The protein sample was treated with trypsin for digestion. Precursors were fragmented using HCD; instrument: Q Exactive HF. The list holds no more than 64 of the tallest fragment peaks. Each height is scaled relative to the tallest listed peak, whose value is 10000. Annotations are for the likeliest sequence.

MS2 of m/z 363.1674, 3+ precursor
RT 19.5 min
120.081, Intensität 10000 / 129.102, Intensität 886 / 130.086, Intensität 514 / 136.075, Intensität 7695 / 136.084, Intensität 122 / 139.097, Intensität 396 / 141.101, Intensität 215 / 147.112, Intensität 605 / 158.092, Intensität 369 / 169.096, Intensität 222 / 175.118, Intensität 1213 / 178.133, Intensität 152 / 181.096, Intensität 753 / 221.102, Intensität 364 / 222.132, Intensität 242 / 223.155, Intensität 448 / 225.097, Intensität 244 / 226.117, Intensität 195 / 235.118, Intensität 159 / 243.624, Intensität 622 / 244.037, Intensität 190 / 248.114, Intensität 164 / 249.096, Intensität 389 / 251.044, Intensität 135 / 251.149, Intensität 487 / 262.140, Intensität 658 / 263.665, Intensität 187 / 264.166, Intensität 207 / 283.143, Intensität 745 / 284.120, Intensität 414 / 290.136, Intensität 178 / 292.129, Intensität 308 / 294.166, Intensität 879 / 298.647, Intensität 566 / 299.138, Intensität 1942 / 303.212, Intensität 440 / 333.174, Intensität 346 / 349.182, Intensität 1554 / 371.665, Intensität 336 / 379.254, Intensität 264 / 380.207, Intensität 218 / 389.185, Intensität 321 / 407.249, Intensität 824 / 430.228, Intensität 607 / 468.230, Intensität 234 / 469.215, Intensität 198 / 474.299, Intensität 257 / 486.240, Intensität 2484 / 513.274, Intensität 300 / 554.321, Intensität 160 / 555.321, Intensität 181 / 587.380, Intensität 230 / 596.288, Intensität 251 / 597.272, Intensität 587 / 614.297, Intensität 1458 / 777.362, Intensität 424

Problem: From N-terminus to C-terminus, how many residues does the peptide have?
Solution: It has 8 residues.

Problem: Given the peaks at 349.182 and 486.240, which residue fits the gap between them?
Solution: Measured gap 137.058 versus residue mass 137.059: a match to histidine (H).

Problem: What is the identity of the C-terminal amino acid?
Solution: Arginine, written R.

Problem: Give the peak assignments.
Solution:
y1 +R 175.118
y3 +SS 349.182
y4 +H 486.240
y4(2+) 243.624
y5 +Q 614.297
y6 +Y 777.362
y6(2+) 389.185
y1-NH3 158.092
y4-H2O 468.230
y4-NH3 469.215
y5-H2O 596.288
y5-NH3 597.272
y5-H2O(2+) 298.647
y5-NH3(2+) 299.138
a2 283.143
internal-HS 225.097
internal-YQ 292.129
immonium F 120.081
immonium Y 136.075

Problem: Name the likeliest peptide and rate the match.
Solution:
* FYYQHSSR (near certain, 99%)

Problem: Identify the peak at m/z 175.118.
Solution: That peak, m/z 175.118, is y1: the last residue (R), charge 1+.

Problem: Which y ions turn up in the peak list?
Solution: y1, y3, y4, y5 and y6.